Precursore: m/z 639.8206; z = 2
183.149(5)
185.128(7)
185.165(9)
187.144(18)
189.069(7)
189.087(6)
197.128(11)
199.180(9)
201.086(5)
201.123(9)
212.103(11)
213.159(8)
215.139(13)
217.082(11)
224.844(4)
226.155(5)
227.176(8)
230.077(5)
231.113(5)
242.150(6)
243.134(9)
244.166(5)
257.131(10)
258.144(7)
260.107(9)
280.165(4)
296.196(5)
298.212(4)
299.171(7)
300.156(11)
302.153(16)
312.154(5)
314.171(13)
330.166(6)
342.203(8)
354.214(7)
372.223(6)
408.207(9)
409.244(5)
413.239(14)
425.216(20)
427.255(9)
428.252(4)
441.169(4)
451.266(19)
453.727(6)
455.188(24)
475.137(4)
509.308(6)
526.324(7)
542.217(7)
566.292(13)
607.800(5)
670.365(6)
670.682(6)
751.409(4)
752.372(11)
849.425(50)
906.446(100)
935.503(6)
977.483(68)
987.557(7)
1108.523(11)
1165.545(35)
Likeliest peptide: LGMAGPWDLYR
Probability correct: 99%
Calculated monoisotopic mass: 1277.6227 Da; Precursor mass error: +3.1 ppm; Matched intensity: 48%; Backbone bonds with an ion: 8 of 10; Source protein: Aspartokinase/homoserine dehydrogenase (CT2030, Q8KAX1); Organism: Chlorobaculum tepidum
Peak annotations:
- y3 +LYR, 451.266
- y4 +D, 566.292
- y5 +W, 752.372
- y6 +P, 849.425
- y6^2+, 425.216
- y7 +G, 906.446
- y7^2+, 453.727
- y8 +A, 977.483
- y9 +M, 1108.523
- y10 +G, 1165.545
- b3 +LGM, 302.153
- internal GM, 189.069
- internal GMA, 260.107

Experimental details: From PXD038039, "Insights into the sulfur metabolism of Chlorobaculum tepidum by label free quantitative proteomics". Species sampled: Chlorobaculum tepidum TLS. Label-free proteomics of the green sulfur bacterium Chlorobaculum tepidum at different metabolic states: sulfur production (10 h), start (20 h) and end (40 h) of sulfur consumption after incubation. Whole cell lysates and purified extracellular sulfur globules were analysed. The sample: material: whole cell lysate; time: 20 hours post incubation. The protease here was trypsin. Fragmentation method: HCD.